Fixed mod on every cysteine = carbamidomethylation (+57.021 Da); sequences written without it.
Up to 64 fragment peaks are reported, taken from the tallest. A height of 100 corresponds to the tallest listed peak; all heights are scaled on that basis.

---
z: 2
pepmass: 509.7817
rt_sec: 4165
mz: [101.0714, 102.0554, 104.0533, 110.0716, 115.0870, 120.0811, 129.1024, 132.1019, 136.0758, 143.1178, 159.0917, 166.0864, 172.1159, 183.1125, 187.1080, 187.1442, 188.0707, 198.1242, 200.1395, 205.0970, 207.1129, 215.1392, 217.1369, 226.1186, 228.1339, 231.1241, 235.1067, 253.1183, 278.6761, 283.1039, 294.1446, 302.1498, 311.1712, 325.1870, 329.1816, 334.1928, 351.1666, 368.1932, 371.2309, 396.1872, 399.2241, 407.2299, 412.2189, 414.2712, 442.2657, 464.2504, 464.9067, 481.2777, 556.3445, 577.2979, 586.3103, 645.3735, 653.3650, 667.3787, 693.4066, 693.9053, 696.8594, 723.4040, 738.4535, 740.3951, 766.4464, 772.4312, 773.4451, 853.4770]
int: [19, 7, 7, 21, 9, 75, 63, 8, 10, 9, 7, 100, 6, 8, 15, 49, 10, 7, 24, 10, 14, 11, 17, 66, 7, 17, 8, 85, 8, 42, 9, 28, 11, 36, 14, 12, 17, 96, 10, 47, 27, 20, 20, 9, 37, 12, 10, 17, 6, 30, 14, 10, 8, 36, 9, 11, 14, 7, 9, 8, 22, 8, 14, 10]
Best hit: AKELPQVSF
Confidence in the match: very high
PTMs: none
Molecular formula: C47H75N11O14
Monoisotopic mass: 1017.5495 Da
Mass error: -0.6 ppm
Backbone bonds with an ion: 6 of 8
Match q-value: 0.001
Species: Homo sapiens
Order not shown by the fragments: A1-K2, P5-Q6
Fragment assignments: 101.0714 immonium Q | 102.0554 immonium E | 120.0811 immonium F | 166.0864 y1 | 183.1125 b2-17 | 200.1395 b2 | 235.1067 y2-18 | 253.1183 y2 | 311.1712 b3-18 | 325.1870 b6-18(2+) | 329.1816 b3 | 334.1928 b6(2+) | 371.2309 KEL internal | 412.2189 PQVS internal | 414.2712 a4 | 442.2657 b4 | 577.2979 y5 | 667.3787 b6 | 738.4535 a7 | 766.4464 b7 | 853.4770 b8

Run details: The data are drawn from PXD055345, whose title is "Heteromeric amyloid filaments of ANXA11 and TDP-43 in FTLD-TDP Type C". organism=Homo sapiens. Conditions of this sample: material: prefrontal cortex, sarkosyl-insoluble filament extract; clinical group: FTLD-TDP type C; extract: sarkosyl-insoluble, chymotrypsin digest; fraction: 3. Peptides were produced with chymotrypsin as the protease. The instrument in this experiment was Q Exactive Plus; ions were fragmented by HCD.